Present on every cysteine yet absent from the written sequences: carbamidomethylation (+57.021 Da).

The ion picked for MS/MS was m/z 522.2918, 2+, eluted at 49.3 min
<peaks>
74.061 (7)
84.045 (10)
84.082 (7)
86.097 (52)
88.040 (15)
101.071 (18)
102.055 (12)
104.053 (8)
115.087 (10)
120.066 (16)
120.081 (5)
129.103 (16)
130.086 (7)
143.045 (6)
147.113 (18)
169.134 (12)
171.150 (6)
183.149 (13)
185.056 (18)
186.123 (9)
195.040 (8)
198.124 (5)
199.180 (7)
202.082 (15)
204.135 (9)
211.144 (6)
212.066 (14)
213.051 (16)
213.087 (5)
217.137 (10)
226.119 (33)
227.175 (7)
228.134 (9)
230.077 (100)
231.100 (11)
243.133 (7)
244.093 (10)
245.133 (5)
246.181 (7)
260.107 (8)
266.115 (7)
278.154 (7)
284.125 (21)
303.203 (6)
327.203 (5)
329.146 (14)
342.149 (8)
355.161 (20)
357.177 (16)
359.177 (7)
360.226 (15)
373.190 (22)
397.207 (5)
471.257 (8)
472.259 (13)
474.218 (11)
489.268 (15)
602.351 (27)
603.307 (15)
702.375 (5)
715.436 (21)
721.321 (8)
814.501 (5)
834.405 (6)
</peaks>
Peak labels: 84.045 immonium E-H2O, 84.082 immonium K-NH3, 86.097 immonium L/I, 88.040 a1, 102.055 immonium E, 129.103 y1-H2O, 130.086 y1-NH3, 147.113 y1, 199.180 internal LL-CO, 202.082 a2, 212.066 b2-H2O, 213.051 b2-NH3, 227.175 internal LL, 230.077 b2, 243.133 internal LE, 244.093 internal EN, 246.181 y2, 327.203 internal NVL, 329.146 b3, 357.177 internal LEN, 360.226 y3, 471.257 y4-H2O, 489.268 y4, 602.351 y5, 715.436 y6, 814.501 y7
Leading candidate: DNVLLENVK
How sure: very high
Competing matches: none in contention
Formula: C45H78N12O16
Calculated mass: 1042.5659 Da
Error: +3.0 ppm
Explained intensity: 53%

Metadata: Origin (species): Felis catus. Sample details: material: brain tissue; health: healthy. Peptides were produced with trypsin as the protease. Spectra were acquired by HCD fragmentation; the instrument was Q Exactive HF.